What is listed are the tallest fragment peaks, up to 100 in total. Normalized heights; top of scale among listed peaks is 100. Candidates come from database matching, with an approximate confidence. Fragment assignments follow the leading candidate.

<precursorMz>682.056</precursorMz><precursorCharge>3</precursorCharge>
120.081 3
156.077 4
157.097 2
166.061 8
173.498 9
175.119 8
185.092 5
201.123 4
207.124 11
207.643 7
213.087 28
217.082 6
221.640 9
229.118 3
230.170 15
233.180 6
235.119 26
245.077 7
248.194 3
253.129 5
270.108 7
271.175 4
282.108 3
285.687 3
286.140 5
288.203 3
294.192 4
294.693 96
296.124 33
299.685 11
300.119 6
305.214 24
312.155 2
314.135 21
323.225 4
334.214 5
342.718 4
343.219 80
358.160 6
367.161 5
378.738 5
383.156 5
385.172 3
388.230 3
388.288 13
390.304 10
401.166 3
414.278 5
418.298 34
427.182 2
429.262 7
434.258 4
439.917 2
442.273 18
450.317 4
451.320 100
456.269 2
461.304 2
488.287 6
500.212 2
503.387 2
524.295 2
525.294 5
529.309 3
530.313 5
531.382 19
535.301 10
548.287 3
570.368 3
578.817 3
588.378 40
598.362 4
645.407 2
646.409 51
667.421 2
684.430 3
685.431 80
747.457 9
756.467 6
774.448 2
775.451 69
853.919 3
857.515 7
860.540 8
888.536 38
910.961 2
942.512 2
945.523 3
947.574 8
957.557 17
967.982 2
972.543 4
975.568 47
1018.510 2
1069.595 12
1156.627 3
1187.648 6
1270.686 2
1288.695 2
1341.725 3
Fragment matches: int. SP-CO (157.097) | int. SP (185.092) | int. LS (201.123) | int. PH-CO (207.124) | int. PD (213.087) | int. DT (217.082) | int. LD (229.118) | int. PH (235.119) | int. DE (245.077) | int. SPD-H2O (282.108) | y2++ (294.693) | int. PDT-H2O (296.124) | int. SPD (300.119) | cleaved tag (305.214) | int. PDT (314.135) | y3++ (343.219) | int. LDE (358.160) | y4++ (378.738) | int. PDTA (385.172) | a1 (390.304) | int. SPDT (401.166) | b1 (418.298) | y5++ (429.262) | y1 (451.320) | a2 (503.387) | b2 (531.382) | y7++ (535.301) | y2-H2O (570.368) | y8++ (578.817) | y2 (588.378) | b3 (646.409) | y3-H2O (667.421) | y3 (685.431) | a4 (747.457) | y4 (756.467) | b4 (775.451) | y5 (857.515) | a5 (860.540) | b5 (888.536) | a6 (947.574) | b6-H2O (957.557) | y6 (972.543) | b6 (975.568) | y7 (1069.595) | y8 (1156.627) | b8 (1187.648) | b9-H2O (1270.686) | b9 (1288.695) | b10-H2O (1341.725)
Proposed sequence: [TMTpro]-LLDELSPDTAPHK[TMTpro]
Probability: 0.99
Lower-ranked matches: none
Chemical formula: C79[13C]14H152N18[15N]4O28; Calculated monoisotopic mass: 2043.1498 Da; Cleavages seen: 12 of 12; Neutral mass: 2043.146 Da; Order not shown by the fragments: none

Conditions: Sample source (organism): Rattus norvegicus. Sample details: material: whole brain. The peptides come from proteins digested with trypsin. Measured on Orbitrap Fusion (HCD).